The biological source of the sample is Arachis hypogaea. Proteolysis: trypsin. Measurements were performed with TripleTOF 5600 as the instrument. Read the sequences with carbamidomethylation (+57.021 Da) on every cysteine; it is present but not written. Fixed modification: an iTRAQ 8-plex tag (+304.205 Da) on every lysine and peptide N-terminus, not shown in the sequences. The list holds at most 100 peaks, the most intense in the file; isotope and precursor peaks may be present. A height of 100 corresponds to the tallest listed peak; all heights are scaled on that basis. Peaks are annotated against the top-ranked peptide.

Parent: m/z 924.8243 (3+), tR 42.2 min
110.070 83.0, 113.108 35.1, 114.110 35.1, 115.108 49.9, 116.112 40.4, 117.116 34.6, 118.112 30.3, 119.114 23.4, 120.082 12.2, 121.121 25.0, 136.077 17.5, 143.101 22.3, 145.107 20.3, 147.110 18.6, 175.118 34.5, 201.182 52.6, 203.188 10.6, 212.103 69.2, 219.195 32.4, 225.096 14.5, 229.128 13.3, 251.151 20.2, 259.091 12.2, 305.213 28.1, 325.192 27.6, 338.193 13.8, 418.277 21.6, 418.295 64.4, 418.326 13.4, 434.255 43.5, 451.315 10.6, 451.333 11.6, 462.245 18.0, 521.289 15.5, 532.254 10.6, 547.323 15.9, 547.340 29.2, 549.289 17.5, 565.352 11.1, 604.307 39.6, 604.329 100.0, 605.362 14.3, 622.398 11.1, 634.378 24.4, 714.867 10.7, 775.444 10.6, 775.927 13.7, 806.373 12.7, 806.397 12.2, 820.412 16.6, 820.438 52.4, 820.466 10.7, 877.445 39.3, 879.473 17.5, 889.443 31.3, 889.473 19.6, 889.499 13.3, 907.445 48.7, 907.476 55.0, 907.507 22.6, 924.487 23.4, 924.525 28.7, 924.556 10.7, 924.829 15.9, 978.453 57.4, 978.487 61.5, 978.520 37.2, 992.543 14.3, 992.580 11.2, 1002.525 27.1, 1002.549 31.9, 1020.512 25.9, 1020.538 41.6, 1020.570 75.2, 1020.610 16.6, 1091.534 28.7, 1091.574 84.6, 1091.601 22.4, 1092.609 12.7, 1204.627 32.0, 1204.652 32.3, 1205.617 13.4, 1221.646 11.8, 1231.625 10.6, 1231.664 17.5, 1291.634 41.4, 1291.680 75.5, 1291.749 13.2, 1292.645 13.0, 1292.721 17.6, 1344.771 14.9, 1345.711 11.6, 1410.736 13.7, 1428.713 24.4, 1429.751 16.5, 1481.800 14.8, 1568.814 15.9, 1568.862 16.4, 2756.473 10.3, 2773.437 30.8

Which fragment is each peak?
175.118 is y1 | 604.329 is y6 | 806.373 is y8 | 978.453 is y10 | 1091.534 is y11 | 1204.627 is y12 | 1291.680 is y13 | 1428.713 is y14 | 714.867 is y14^2 | 418.295 is b1 | 547.340 is b2 | 634.378 is b3 | 820.438 is b5 | 907.476 is b6 | 1020.538 is b7 | 1231.664 is b9 | 1481.800 is b11 | 1568.814 is b12 | 229.128 is y2-17 | 1410.736 is y14-18 | 889.443 is b6-18 | 1002.549 is b7-18 | 889.473 is b14-17^2 | 879.473 is a6 | 462.245 is int(PNLH) | 110.070 is H immonium | 305.213 is tag ion | 113.108 is tag reporter | 114.110 is tag reporter | 115.108 is tag reporter | 116.112 is tag reporter | 117.116 is tag reporter | 118.112 is tag reporter | 119.114 is tag reporter | 121.121 is tag reporter

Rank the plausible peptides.
IESADSIPNLHSIITASDGAMVAR
Confidence: confident, 99%

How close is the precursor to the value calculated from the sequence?
m/z (calc) = 924.8216; error = +2.9 ppm.

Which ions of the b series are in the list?
b1, b2, b3, b5, b6, b7, b9, b11 and b12.